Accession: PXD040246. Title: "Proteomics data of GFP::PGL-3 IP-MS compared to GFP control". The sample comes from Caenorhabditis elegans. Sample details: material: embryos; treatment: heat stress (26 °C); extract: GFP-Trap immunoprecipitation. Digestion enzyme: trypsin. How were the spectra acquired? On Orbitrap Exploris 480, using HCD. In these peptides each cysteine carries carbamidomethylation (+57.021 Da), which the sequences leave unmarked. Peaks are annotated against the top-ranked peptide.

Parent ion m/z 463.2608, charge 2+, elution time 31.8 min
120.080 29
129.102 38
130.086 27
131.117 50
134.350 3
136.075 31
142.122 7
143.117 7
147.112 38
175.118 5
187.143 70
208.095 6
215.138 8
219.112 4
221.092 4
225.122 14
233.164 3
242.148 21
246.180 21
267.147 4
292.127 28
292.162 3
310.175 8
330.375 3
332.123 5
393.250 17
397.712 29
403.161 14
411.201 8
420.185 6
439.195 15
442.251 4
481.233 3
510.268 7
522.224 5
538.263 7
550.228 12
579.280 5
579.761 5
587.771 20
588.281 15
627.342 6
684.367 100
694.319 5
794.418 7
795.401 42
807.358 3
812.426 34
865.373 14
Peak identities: 147.112 (y1); 246.180 (y2); 393.250 (y3); 627.342 (y5); 684.367 (y6); 812.426 (y7); 242.148 (b2); 129.102 (y1-H2O); 130.086 (y1-NH3); 795.401 (y7-NH3); 225.122 (b2-NH3); 219.112 (internal-AF); 221.092 (internal-GY); 292.127 (internal-GYA); 420.185 (internal-QGYA); 439.195 (internal-GYAF); 120.080 (imm(F)); 136.075 (imm(Y))
Rank 1: IQGYAFVK, confident
Modifications: none
Mass error: +0.2 ppm
Matched intensity: 58%
Stretches of unproven order: Y4-A5